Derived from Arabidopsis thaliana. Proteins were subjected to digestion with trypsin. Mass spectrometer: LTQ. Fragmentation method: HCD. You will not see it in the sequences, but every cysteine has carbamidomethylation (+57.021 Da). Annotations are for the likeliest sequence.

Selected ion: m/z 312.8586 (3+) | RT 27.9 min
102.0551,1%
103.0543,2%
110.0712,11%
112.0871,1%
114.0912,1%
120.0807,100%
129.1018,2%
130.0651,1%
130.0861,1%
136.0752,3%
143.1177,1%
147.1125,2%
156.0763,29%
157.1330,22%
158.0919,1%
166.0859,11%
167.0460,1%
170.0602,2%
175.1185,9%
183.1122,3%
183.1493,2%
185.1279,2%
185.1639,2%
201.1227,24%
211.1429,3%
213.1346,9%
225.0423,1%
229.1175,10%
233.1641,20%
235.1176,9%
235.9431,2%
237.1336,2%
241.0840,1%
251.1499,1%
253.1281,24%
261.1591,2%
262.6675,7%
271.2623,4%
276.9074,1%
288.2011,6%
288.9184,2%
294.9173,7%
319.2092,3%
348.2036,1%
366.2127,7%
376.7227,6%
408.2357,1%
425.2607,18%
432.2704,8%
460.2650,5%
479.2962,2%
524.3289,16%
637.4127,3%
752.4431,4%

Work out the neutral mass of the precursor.
With 1.00728 as the proton mass, (m/z − 1.00728) × 3 = 935.554 Da.

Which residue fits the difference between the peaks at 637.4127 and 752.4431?
Gap: 115.0304 | Match: aspartate (D) | Residue mass: 115.0269

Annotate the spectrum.
y1+	175.12
y2+	288.20
y3+	425.26
y3++	213.13
y4+	524.33
y4++	262.67
y5+	637.41
y5++	319.21
y6+	752.44
y6++	376.72
b2+	185.13
y1-NH3+	158.09
y3-NH3+	408.24
a2+	157.13
H immonium	110.07
R-NH3 immonium	112.09

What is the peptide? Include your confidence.
1. AIDLVHIR, 0.99

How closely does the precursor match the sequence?
By calculation the m/z is 312.8590, which means an error of -1.4 ppm.

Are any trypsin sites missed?
No missed sites.